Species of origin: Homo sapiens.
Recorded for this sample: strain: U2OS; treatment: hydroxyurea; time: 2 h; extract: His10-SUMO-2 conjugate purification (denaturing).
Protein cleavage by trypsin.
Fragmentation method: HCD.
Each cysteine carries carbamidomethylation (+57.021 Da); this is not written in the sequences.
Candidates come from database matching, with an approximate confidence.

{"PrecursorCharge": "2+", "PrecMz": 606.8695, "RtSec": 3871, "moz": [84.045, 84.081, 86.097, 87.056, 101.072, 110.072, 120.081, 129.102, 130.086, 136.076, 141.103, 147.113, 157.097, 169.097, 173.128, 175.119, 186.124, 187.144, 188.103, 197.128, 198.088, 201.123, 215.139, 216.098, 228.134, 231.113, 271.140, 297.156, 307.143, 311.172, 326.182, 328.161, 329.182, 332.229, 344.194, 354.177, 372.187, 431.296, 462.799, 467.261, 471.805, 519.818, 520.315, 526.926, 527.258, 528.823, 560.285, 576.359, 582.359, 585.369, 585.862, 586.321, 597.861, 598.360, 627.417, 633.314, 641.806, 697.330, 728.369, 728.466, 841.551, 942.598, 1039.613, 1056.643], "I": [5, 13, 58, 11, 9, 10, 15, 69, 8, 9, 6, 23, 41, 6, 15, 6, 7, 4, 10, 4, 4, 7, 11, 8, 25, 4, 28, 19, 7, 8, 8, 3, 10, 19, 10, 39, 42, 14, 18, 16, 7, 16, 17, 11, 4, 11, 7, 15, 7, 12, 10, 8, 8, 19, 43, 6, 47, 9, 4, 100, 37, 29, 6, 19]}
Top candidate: (carb)-LNTITPVVGKK (0.99)
Calculated monoisotopic mass: 1211.7238 Da | Precursor error: +0.6 ppm | Stretches of unproven order: P6-V7, G9-K10
Annotated peaks:
| m/z | ion |
|---|---|
| 84.081 | K-NH3 immonium |
| 86.097 | L/I immonium |
| 87.056 | N immonium |
| 129.102 | a1 |
| 130.086 | y1-NH3 |
| 147.113 | y1 |
| 157.097 | b1 |
| 186.124 | int GK |
| 187.144 | int TI-CO |
| 188.103 | int NT-CO |
| 197.128 | int PV |
| 198.088 | int NT-H2O |
| 215.139 | int TI |
| 216.098 | int NT |
| 271.140 | b2 |
| 311.172 | int NTI-H2O |
| 329.182 | int NTI |
| 332.229 | y3 |
| 344.194 | a3 |
| 354.177 | b3-H2O |
| 372.187 | b3 |
| 431.296 | y4 |
| 462.799 | y9-H2O++ |
| 467.261 | b4-H2O |
| 471.805 | y9++ |
| 519.818 | y10-H2O++ |
| 520.315 | y10-NH3++ |
| 528.823 | y10++ |
| 586.321 | b5 |
| 597.861 | parent-H2O++ |
| 598.360 | parent-NH3++ |
| 627.417 | y6 |
| 728.466 | y7 |
| 841.551 | y8 |
| 942.598 | y9 |
| 1039.613 | y10-NH3 |
| 1056.643 | y10 |